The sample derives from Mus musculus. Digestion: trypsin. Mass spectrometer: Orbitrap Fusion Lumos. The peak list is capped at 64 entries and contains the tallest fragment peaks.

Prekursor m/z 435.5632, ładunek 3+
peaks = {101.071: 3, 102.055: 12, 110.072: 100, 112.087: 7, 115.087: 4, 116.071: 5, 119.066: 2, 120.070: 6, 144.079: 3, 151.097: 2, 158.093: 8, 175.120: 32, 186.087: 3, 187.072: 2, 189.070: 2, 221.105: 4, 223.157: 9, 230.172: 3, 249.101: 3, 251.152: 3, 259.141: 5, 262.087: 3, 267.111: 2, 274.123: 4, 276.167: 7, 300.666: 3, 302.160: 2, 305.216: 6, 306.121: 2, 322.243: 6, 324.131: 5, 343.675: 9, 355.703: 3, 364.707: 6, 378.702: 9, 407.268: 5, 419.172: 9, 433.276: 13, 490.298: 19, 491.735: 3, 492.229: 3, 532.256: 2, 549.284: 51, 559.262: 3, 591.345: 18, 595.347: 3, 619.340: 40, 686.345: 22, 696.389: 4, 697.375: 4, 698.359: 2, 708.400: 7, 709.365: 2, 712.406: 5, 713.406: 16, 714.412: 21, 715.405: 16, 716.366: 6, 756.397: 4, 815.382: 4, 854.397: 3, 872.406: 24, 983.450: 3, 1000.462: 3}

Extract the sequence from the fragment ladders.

For the precursor at m/z 435.5632 in charge state 3+, the neutral mass is 1303.668 Da.

y series, C-terminal end first, starting from the mass of water plus a proton (19.018):
y1 175.120: +156.102 = R
y2 276.167: +101.047 = T
y4 549.284: +273.117 = possibly C(+57.02) + L/I, or S + W (order not shown)
y5 686.345: +137.061 = H
y6 815.382: +129.037 = E
y7 872.406: +57.024 = G
Between the last y ion and the whole peptide (MH+): 432.27 = Q with the terminal +304.21

Starting from a proton (1.007), the b series reads from the N-terminus:
b1 433.276: +432.269 = Q with the terminal +304.21
b2 490.298: +57.022 = G
b3 619.340: +129.042 = E
b4 756.397: +137.057 = H

The steps fix (+304.21)-QGEH[273.117]TR, where a mass stands for residues that they leave open.

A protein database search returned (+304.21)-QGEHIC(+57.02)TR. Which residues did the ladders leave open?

273.117 = IC(+57.02) (calculated 273.115)
Total: 1303.663 Da calculated, 1303.668 Da from the precursor.

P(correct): 99%
Explained peaks: imm. Q (101.071), imm. E (102.055), imm. H (110.072), imm. R-NH3 (112.087), y1-NH3 (158.093), y1 (175.120), GE internal (187.072), HI-CO internal (223.157), EH-H2O internal (249.101), HI internal (251.152), y2-NH3 (259.141), C(+57.02)T internal (262.087), EH internal (267.111), IC(+57.02) internal (274.123), y2 (276.167), intact tag (305.216), GEH-H2O internal (306.121), GEH internal (324.131), y5(2+) (343.675), b4(2+) (378.702), y3-NH3 (419.172), b1 (433.276), b2 (490.298), y4-NH3 (532.256), y4 (549.284), a3 (591.345), b3 (619.340), y5 (686.345), b4 (756.397), y6 (815.382), y7-H2O (854.397), y7 (872.406)